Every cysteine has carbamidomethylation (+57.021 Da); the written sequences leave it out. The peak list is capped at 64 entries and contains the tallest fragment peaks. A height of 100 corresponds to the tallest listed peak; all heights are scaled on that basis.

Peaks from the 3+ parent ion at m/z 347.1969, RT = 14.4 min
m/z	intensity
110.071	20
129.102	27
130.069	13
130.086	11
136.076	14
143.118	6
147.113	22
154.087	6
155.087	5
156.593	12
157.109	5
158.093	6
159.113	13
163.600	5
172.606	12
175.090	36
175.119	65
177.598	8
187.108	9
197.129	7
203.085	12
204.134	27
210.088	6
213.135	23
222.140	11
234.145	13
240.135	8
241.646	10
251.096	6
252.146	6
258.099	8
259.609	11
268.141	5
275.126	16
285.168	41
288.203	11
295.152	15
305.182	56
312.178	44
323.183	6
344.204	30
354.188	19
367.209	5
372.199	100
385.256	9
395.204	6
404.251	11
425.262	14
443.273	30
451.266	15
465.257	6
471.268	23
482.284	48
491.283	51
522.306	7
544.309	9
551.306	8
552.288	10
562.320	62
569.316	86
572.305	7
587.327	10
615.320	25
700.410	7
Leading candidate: RQSVSGLHR (prob. 0.99)
Monoisotopic mass: 1038.5683 Da
Explained intensity: 56%
Protein match: Leucine-rich repeat-containing protein 47 (LRRC47, Q8N1G4)
Position in protein: 429-437
Organism: Homo sapiens
Residues the ladder does not order: R1-Q2
Annotation:
| m/z | ion |
|---|---|
| 110.07 | imm. H |
| 156.59 | y2^2+ |
| 157.11 | y1-H2O |
| 158.09 | y1-NH3 |
| 159.11 | internal-SV-CO |
| 175.12 | y1 |
| 177.60 | b3-H2O^2+ |
| 187.11 | internal-SV |
| 213.14 | y3^2+ |
| 241.65 | y4^2+ |
| 268.14 | b2-NH3 |
| 285.17 | b2 |
| 295.15 | y2-NH3 |
| 312.18 | y2 |
| 344.20 | a3 |
| 354.19 | b3-H2O |
| 372.20 | b3 |
| 395.20 | internal-SGLH |
| 425.26 | y3 |
| 443.27 | a4 |
| 465.26 | y4-NH3 |
| 471.27 | b4 |
| 482.28 | y4 |
| 551.31 | y5-H2O |
| 552.29 | y5-NH3 |
| 569.32 | y5 |
| 587.33 | a6 |
| 615.32 | b6 |

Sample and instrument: organism=Homo sapiens. The sample: clinical group: histologically normal; time: adult; material: testis; extract: basic reversed-phase peptide fractionation; method: basic reversed-phase fractionation, LTQ Orbitrap Elite; fraction: 19. Enzyme: trypsin. Fragmentation was done with HCD.